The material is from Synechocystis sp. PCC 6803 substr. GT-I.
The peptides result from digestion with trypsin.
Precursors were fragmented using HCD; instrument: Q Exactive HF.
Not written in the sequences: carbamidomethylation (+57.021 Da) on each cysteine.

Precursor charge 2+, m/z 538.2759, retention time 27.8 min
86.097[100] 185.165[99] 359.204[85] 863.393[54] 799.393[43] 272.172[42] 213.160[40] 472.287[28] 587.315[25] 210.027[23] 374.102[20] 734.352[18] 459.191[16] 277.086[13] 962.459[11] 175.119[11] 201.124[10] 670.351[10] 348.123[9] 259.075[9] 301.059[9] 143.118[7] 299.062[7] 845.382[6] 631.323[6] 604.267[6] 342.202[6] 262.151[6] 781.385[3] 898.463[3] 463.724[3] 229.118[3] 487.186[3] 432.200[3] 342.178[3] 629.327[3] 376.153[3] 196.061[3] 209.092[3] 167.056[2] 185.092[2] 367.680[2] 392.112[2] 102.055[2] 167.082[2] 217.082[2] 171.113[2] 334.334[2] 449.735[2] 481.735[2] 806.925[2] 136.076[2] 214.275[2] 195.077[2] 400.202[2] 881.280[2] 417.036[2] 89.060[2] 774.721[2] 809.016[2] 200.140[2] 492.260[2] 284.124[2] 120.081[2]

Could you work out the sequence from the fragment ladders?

For precursor m/z 538.2759 and charge 2+: neutral mass 1074.537 Da.

y series, read from the C-terminus, starting from water plus a proton (19.018):
y1 175.119: +156.101 = R
y2 262.151: +87.032 = S
y3 359.204: +97.053 = P
y4 472.287: +113.083 = L/I
y5 587.315: +115.028 = D
y6 734.352: +147.037 = M(+15.99)
y7 863.393: +129.041 = E
y8 962.459: +99.066 = V
Gap from the last y ion to MH+: 113.09 = L/I

For the b series, read from the N-terminus and start from a proton (1.007):
b2 213.160: +212.153 = a gap (could be L/I + V, in either order)
b3 342.202: +129.042 = E
b5 604.267: +262.065 = a gap (could be D + M(+15.99), or M + M, in either order)

So the match is IVEM(+15.99)DIPSR, and its mass works out to 1074.538 Da. Caveat: nothing in these steps tells L from I.

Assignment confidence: very strong, 99%
Fragment annotation: 86.097 L/I immonium, 185.165 a2, 359.204 y3, 863.393 y7, 799.393 y7-CH4SO, 213.160 b2, 472.287 y4, 587.315 y5, 374.102 int(EM(+15.99)D-H2O), 734.352 y6, 277.086 int(EM(+15.99)), 962.459 y8, 175.119 y1, 201.124 int(VE-CO), 670.351 y6-CH4SO, 259.075 int(EM(+15.99)-H2O), 845.382 y7-H2O, 604.267 b5, 342.202 b3, 262.151 y2, 898.463 y8-CH4SO, 229.118 int(VE), 432.200 y7++, 342.178 y3-NH3, 376.153 int(VEM(+15.99)), 185.092 int(PS), 367.680 y6++, 392.112 int(EM(+15.99)D), 102.055 E immonium, 167.082 int(PS-H2O), 449.735 y8-CH4SO++, 481.735 y8++, 400.202 y7-CH4SO++